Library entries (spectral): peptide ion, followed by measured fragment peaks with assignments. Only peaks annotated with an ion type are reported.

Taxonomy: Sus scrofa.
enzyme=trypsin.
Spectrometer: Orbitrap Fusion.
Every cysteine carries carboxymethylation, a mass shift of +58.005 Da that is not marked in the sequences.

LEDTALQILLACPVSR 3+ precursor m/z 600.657
215.139/15 <a2>
458.275/31 <y4>
530.242/12 <b5>
619.288/58 <y5>
643.331/13 <b6>
690.324/78 <y6>
771.389/37 <b7>
803.410/100 <y7>
884.478/29 <b8>
916.496/39 <y8>
997.565/12 <b9>
Probability: 99%